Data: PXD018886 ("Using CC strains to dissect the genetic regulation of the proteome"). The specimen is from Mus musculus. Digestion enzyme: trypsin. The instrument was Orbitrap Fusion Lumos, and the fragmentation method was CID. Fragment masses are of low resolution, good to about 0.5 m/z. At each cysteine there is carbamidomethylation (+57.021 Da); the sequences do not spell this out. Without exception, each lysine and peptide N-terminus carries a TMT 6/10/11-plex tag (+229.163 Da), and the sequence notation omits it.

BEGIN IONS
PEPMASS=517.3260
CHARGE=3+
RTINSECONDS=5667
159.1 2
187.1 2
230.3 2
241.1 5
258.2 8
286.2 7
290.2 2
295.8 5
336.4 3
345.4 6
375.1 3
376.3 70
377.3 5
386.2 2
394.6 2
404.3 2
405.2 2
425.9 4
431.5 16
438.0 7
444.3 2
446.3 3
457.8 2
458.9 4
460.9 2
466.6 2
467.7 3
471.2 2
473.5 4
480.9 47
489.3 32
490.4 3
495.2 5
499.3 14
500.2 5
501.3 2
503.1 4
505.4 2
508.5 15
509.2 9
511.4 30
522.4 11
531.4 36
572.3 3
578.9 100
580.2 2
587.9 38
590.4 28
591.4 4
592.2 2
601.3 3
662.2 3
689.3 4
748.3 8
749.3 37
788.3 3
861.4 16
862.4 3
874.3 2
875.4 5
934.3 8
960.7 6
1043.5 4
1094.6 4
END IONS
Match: EEIFLVTLK - 99%
Molecular formula: C68[13C]8H126N12[15N]2O19
Theoretical neutral mass: 1548.9533 Da
Precursor mass error: +1.9 ppm
From protein: Zinc-alpha-2-glycoprotein (Azgp1, Q64726)
Measured neutral mass: 1548.956 Da
Order not fixed by the main ion series: E1-I3
Annotated peaks: y3++ (295.8), y4++ (345.4), y1 (376.3), y1 isotope (377.3), b5++ (431.5), b6++ (480.9), y2 (489.3), y2 isotope (490.4), precursor-H2O+++ (511.4), b7-H2O++ (522.4), b7++ (531.4), y3-H2O (572.3), b8-H2O++ (578.9), b8++ (587.9), y3 (590.4), y3 isotope (591.4), b3 (601.3), b4 (748.3), b5 (861.4), b5 isotope (862.4), b6 (960.7)